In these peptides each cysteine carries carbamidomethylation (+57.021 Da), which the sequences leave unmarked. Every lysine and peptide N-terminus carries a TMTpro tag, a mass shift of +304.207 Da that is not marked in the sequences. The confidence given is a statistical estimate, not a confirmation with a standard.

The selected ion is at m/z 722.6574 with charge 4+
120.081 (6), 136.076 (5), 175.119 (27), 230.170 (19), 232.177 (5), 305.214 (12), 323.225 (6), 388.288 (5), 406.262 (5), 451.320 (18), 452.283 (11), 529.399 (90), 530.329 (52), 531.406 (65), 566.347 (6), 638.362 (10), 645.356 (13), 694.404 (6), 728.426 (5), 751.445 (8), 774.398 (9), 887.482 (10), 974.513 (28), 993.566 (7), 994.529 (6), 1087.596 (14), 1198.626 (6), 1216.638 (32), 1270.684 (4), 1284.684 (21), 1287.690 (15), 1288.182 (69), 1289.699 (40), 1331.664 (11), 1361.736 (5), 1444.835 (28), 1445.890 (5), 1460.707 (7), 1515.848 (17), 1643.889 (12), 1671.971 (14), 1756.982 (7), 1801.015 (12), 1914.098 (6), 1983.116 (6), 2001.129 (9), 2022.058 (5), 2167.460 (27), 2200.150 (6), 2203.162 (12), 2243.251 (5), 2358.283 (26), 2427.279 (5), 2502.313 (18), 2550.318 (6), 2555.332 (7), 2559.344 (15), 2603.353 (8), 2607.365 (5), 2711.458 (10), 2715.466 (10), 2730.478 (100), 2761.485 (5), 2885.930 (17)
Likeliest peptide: KEEKEDEISLEDLIER, near certain, 99%
Modifications: only the fixed ones; Formula: C107[13C]21H214N24[15N]6O43; Monoisotopic mass: 2886.6008 Da; Mass error: -0.1 ppm; Bond coverage: 11 of 15; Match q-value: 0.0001; Protein: Zinc finger CCCH domain-containing protein 15 (Zc3h15, Q3TIV5); Protein's organism: Mus musculus; Order taken from the database: K1-E2, E3-K4, L13-E15
Peak annotations:
m/z 530.329: y4
m/z 1216.638: y10
m/z 974.513: y8
m/z 175.119: y1
m/z 2358.283: b12
m/z 1087.596: y9
m/z 1671.971: b6
m/z 645.356: y5
m/z 305.214: tag ion
m/z 1801.015: b7
m/z 1331.664: y11
m/z 887.482: y7
m/z 2001.129: b9
m/z 774.398: y6
m/z 1460.707: y12
m/z 1914.098: b8
m/z 1198.626: y10-H2O
m/z 1983.116: b9-H2O
m/z 2243.251: b11
m/z 2022.058: y14

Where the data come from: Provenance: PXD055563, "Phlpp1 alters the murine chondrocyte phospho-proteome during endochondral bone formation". Material from Mus musculus was analysed. Conditions of this sample: material: chondrocytes; extract: total protein (unenriched); fraction: 08. Proteolysis was carried out with trypsin. Mass spectrometer used: Orbitrap Fusion Lumos.